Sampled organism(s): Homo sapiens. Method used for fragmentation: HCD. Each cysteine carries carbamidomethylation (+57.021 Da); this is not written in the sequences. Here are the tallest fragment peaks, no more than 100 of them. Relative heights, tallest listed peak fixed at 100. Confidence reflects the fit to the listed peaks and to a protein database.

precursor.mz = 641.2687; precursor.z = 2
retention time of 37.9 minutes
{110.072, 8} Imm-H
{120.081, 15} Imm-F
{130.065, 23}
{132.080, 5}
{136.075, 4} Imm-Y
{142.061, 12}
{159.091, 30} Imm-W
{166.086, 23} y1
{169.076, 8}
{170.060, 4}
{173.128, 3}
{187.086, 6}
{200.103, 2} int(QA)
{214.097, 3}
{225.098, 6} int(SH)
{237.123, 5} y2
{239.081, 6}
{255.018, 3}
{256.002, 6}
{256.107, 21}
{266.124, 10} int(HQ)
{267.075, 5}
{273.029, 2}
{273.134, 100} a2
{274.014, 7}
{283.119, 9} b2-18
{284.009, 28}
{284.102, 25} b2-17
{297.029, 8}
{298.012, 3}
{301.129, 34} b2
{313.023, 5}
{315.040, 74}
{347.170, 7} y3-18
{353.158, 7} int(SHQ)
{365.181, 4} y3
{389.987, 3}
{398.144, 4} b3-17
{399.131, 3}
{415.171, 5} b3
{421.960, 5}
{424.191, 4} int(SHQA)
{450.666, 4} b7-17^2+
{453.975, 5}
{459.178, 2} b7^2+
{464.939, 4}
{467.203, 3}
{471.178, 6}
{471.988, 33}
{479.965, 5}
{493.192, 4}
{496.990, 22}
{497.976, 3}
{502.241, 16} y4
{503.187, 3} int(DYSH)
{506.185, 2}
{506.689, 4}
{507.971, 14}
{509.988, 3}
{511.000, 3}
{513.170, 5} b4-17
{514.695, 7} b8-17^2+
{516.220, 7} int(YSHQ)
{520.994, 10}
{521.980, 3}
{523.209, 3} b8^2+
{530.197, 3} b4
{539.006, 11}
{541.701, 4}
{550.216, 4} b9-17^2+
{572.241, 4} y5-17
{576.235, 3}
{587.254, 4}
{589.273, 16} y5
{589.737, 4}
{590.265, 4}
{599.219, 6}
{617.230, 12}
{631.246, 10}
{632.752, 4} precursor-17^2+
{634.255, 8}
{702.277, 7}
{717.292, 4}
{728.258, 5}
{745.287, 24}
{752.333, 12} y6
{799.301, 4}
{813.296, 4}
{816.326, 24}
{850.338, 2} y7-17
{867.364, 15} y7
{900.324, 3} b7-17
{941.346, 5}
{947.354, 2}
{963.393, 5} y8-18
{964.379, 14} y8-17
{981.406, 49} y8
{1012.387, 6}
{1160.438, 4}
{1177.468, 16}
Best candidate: NWNDYSHQAF (99%)
Modifications: none
Elemental formula: C58H72N16O18
Calculated mass: 1280.5210 Da
Protein's organism: Homo sapiens
Order not shown by the fragments: N1-W2